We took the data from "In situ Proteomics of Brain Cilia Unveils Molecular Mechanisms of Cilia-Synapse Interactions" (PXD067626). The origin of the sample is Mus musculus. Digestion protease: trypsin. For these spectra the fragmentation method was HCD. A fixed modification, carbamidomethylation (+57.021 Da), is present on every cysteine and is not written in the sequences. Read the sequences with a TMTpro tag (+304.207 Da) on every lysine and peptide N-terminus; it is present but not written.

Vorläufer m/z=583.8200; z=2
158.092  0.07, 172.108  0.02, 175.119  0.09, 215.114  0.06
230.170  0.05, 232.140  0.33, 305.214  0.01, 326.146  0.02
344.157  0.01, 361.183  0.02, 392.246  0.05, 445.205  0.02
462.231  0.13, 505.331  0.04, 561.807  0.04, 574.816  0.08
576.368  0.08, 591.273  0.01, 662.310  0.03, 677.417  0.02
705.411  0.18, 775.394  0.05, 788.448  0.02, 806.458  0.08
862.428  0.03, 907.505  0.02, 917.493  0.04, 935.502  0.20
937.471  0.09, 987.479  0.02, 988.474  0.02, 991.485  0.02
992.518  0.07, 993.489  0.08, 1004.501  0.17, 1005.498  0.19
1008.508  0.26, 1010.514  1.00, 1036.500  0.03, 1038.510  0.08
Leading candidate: SLAETEGR, 99%
Monoisotopic mass: 1165.6264 Da
Mass error: -0.8 ppm
Bonds covered: 7 of 7
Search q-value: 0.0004
Specificity: one end was not made by the enzyme
Order not fixed by the main ion series: none
Marked peaks: {"y1": 175.119, "y2": 232.140, "y3": 361.183, "y4": 462.231, "y5": 591.273, "y6": 662.310, "y7": 775.394, "b1": 392.246, "b2": 505.331, "b3": 576.368, "b4": 705.411, "b5": 806.458, "b6": 935.502, "b7": 992.518, "y1-NH3": 158.092, "y2-NH3": 215.114, "y3-NH3": 344.157, "y4-NH3": 445.205, "b5-H2O": 788.448, "b6-H2O": 917.493, "a4": 677.417, "a6": 907.505, "precursor-H2O++": 574.816, "cleaved tag": 305.214}